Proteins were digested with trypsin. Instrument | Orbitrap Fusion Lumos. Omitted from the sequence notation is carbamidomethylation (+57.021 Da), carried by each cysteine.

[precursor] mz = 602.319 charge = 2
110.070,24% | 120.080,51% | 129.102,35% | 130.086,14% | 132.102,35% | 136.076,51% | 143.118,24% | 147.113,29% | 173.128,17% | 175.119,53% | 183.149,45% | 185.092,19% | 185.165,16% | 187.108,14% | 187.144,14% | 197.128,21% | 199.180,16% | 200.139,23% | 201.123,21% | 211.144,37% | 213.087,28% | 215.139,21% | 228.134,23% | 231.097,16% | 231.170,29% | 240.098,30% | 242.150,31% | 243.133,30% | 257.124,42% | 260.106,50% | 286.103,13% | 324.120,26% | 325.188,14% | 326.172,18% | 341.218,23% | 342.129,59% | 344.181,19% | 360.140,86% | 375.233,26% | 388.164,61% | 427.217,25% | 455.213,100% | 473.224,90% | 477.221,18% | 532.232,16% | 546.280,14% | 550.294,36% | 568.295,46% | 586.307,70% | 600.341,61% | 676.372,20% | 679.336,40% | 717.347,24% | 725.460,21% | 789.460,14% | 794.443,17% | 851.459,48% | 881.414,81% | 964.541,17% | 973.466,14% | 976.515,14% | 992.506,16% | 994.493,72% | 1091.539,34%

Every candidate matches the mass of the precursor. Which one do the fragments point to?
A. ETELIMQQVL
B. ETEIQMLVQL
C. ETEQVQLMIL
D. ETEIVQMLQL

A, i.e. ETELIMQQVL. b and y ions matched: 8 for A, 4 for B, 3 for C and 4 for D.

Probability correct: 99%
Ions assigned: y_1+ 132.102, b_2-H2O+ 213.087, b_2+ 231.097, y_2+ 231.170, int(TEL-H2O) 326.172, y_3-H2O+ 341.218, b_3-H2O+ 342.129, int(TEL) 344.181, b_3+ 360.140, int(MQQ) 388.164, b_4-H2O+ 455.213, b_4+ 473.224, b_5-H2O+ 568.295, b_5+ 586.307, b_6+ 717.347, b_8+ 973.466